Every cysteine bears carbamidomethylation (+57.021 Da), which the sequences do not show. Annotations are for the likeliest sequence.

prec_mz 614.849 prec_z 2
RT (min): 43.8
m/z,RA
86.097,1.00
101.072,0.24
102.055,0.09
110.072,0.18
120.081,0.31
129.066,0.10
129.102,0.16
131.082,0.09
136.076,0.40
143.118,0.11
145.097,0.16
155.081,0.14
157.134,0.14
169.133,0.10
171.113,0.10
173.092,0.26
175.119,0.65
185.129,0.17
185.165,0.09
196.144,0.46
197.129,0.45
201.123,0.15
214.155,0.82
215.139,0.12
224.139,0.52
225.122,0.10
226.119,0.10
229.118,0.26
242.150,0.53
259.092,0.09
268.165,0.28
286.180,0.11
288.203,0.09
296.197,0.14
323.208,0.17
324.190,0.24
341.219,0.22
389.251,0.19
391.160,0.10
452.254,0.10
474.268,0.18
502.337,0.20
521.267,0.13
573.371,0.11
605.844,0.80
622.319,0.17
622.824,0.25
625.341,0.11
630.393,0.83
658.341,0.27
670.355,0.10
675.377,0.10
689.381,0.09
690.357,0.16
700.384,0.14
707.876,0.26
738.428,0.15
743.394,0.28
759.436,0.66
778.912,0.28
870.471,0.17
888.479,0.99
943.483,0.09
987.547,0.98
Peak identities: 175.119: y1 +R, 288.203: y2 +L, 389.251: y3 +T, 502.337: y4 +L, 573.371: y5 +A, 630.393: y6 +G, 759.436: y7 +E, 888.479: y8 +E, 987.547: y9 +V, 242.150: b2 +QL, 341.219: b3 +V, 870.471: y8-H2O, 224.139: b2-H2O, 225.122: b2-NH3, 323.208: b3-H2O, 324.190: b3-NH3, 452.254: b4-H2O, 101.072: a1, 214.155: a2, 605.844: precursor-H2O++, 129.066: int(GA), 157.134: int(AL-CO), 185.129: int(AL), 197.129: int(LT-H2O), 201.123: int(VE-CO), 215.139: int(LT), 229.118: int(VE), 259.092: int(EE), 86.097: immonium L/I, 102.055: immonium E
Peptide: QLVEEGALTLR
Confidence: 99%
Mods: none
Chemical formula: C53H93N15O18
Explained intensity: 65%
Backbone bonds with an ion: 9 of 10
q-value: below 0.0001
Protein match: Zinc-binding oxidoreductase (FRAAL1683, Q0RQ40)
Taxon: Frankia alni
Neutral mass: 1227.683 Da
Residues the ladder does not order: Q1-L2

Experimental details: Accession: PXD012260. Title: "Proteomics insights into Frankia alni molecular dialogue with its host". The sample is from Frankia alni ACN14a. Proteins briefly run into SDS-PAGE, excised as a single band, trypsin-digested; peptides analysed by nanoLC-MS/MS on a Q Exactive HF. The sample: strain: ACN14a. Digest: trypsin.